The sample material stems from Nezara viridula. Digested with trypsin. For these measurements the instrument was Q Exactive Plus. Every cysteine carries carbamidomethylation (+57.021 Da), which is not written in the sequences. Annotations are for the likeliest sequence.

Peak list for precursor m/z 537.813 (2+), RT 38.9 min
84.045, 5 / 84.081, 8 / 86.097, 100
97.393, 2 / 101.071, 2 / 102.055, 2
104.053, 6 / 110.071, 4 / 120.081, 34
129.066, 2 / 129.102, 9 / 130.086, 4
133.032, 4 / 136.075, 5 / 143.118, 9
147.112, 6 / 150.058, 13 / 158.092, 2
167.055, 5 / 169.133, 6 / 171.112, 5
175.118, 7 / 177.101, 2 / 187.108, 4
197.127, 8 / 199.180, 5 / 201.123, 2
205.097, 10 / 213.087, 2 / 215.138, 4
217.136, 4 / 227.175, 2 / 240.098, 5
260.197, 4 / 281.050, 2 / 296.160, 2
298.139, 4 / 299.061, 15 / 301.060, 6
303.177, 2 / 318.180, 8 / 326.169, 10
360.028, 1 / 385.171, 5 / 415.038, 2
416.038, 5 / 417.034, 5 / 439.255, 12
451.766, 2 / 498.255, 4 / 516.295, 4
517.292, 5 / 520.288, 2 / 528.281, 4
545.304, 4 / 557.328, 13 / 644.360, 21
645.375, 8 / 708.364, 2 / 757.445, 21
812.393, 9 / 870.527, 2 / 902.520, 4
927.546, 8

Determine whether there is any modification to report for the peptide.
No, none to report.

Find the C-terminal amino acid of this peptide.
It is lysine (K).

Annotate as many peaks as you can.
147.112 (y1 +K); 260.197 (y2 +I); 557.328 (y5 +PAE); 644.360 (y6 +S); 757.445 (y7 +L); 870.527 (y8 +I); 927.546 (y9 +G); 205.097 (b2 +FG); 318.180 (b3 +I); 129.102 (y1-H2O); 130.086 (y1-NH3); 177.101 (a2); 143.118 (int GI-CO); 171.112 (int GI); 199.180 (int IL-CO); 201.123 (int LS); 227.175 (int IL); 298.139 (int PAE); 385.171 (int SPAE); 84.045 (imm E-H2O); 84.081 (imm K-NH3); 86.097 (imm L/I); 102.055 (imm E); 120.081 (imm F)

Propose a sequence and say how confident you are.
FGILSPAEIK, probability 0.99

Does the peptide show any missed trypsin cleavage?
No missed cleavages.